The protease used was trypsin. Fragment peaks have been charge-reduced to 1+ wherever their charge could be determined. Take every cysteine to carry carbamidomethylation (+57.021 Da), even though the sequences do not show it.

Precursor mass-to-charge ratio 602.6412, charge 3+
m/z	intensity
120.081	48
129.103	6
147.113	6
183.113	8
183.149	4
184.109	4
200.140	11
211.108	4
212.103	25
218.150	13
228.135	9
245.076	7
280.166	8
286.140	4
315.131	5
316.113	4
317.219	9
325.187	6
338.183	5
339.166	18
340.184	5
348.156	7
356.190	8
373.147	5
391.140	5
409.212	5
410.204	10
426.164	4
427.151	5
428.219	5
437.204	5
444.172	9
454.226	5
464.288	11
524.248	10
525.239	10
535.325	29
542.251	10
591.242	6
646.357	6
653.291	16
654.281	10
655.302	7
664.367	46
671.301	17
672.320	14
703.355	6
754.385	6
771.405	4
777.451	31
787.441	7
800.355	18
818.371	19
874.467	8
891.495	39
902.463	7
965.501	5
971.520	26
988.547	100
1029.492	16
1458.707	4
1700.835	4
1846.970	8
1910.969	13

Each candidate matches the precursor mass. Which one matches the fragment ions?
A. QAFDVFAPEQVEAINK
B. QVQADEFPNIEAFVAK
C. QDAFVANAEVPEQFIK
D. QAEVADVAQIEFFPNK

Chosen: B (QVQADEFPNIEAFVAK).

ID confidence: confident, 99%
Identified fragments: 120.081: immonium F | 129.103: y1-H2O | 147.113: y1 | 184.109: internal PN-CO | 200.140: a2 | 211.108: b2-NH3 | 212.103: internal PN | 218.150: y2 | 228.135: b2 | 245.076: internal DE | 315.131: internal QAD | 316.113: internal ADE | 317.219: y3 | 325.187: internal PNI | 338.183: b3-H2O | 339.166: b3-NH3 | 348.156: internal EAF | 356.190: b3 | 410.204: b4-NH3 | 444.172: internal QADE | 454.226: internal PNIE | 464.288: y4 | 524.248: b5-H2O | 535.325: y5 | 646.357: y6-H2O | 653.291: b6-H2O | 664.367: y6 | 671.301: b6 | 777.451: y7 | 800.355: b7-H2O | 818.371: b7 | 874.467: y8-NH3 | 891.495: y8 | 971.520: y9-NH3 | 988.547: y9